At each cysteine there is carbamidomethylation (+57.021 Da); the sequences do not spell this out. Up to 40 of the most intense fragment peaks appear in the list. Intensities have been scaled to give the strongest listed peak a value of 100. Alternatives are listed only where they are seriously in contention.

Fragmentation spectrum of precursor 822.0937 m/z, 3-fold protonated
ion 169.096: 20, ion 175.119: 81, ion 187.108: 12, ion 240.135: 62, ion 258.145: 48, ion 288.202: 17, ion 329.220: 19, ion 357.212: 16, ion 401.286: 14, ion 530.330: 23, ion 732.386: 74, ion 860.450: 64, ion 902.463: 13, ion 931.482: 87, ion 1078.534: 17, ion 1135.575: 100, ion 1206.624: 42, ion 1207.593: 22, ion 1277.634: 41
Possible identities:
- VSAVAEKAGSTSVAAGFAQSDELIR, 99%
Mods: none; Elemental formula: C105H174N30O38; Error: -0.5 ppm; Intensity explained: 93%; Backbone bonds with an ion: 13 of 24; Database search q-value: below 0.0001; Precursor neutral mass: 2463.259 Da; Order not shown by the fragments: V1-S2, A5-V13, G16-F17, S20-D21
Identified fragments:
169.096  b2-H2O
175.119  y1
187.108  b2
240.135  b3-H2O
258.145  b3
288.202  y2
329.220  a4
357.212  b4
401.286  y3
530.330  y4
732.386  y6
860.450  y7
931.482  y8
1135.575  y10
1206.624  y11
1277.634  y12

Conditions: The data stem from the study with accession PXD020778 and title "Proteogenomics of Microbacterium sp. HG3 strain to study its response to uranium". Species: Microbacterium sp. Conditions of this sample: strain: HG3. Enzymatic digestion was performed using trypsin. Acquired on Q Exactive HF.